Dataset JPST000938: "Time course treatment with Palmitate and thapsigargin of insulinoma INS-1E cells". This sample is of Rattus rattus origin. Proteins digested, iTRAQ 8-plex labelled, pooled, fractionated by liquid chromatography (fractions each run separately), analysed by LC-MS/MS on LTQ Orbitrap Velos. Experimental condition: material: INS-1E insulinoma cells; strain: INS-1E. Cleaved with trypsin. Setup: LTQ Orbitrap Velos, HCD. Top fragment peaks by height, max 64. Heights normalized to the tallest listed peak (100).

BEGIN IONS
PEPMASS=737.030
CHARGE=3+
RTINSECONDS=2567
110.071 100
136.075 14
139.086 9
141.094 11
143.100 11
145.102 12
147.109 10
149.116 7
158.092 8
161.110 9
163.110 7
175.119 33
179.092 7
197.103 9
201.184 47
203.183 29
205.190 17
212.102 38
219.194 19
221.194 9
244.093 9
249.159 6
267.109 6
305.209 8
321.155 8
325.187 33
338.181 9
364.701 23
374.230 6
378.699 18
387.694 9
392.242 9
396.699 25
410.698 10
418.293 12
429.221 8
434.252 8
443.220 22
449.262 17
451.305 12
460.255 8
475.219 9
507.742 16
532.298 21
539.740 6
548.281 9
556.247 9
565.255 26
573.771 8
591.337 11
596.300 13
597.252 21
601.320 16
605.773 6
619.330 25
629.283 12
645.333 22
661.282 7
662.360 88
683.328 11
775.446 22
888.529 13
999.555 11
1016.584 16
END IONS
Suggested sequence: (+304.21)-SGM(+15.99)SHEEDQLIPNLYR
How sure: confident
Alternative assignments: n/a
Explained intensity: 56%
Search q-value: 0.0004
Protein match: Pre-mRNA-processing-splicing factor 8 (Prpf8, G3V6H2)
Precursor neutral mass: 2208.068 Da
Residues whose order the peaks leave open: P12-L14
Fragment annotation:
110.071 → Imm-H
662.360 → y5+
212.102 → int(PN)
325.187 → int(IPN)
175.119 → y1+
619.330 → b4-CH4SO+
645.333 → y5-NH3+
775.446 → y6+
532.298 → b3-CH4SO+
597.252 → b8++
449.262 → b2+
1016.584 → y8+
136.075 → Imm-Y
596.300 → b3+
888.529 → y7+
683.328 → b4+
999.555 → y8-NH3+
410.698 → b5++
392.242 → b1+
338.181 → y2+
475.219 → b6++
548.281 → y4-NH3+
244.093 → int(DQ)
305.209 → intact tag
158.092 → y1-NH3+
321.155 → y2-NH3+
661.282 → b9++
267.109 → int(HE)
539.740 → b7++